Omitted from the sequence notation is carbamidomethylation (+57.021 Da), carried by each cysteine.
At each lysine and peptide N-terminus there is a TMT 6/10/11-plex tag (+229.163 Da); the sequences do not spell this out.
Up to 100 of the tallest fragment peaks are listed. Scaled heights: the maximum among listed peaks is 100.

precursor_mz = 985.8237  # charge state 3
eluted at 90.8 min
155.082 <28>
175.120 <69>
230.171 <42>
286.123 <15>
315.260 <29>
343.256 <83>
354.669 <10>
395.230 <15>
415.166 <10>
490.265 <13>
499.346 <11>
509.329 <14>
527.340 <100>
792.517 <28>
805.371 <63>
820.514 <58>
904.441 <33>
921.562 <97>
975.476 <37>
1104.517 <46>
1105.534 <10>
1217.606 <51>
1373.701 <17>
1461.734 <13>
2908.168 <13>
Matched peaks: y1 = 175.120 | y4 = 490.265 | y7 = 805.371 | y8 = 904.441 | y9 = 975.476 | y10 = 1104.517 | y11 = 1217.606 | y13 = 1373.701 | b1 = 343.256 | b3 = 527.340 | b6 = 820.514 | b7 = 921.562 | b3-H2O = 509.329 | a1 = 315.260 | a3 = 499.346 | a6 = 792.517 | int. PG = 155.082 | int. PGM = 286.123 | int. PPVT = 395.230 | int. PGME = 415.166 | intact tag = 230.171
Assignment: LPSPPVTPGMECSGVIEAVGEEVTDR
Confidence: 90%
Modified residues: only the fixed ones | Formula: C123[13C]4H208N31[15N]O44S2 | Calculated mass: 2954.4568 Da | Precursor error: -2.6 ppm | Explained intensity: 95% | Protein match: Synaptic vesicle membrane protein VAT-1 homolog (vat1, Q8JFV8) | Species: Danio rerio | Order not fixed by the main ion series: P2-S3, P4-V6, P8-S13, G14-V15, G20-E22, V23-D25

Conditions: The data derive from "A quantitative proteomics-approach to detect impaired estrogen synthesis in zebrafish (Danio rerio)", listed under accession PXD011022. The origin of the sample is Danio rerio. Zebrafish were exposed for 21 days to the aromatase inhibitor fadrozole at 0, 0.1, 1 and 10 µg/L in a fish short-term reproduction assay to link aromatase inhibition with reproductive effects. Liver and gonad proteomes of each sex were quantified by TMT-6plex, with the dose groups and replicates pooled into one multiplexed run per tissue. The sample: material: testis; time: 21 days exposure. Protease: trypsin. Tandem mass spectra were obtained on Q Exactive.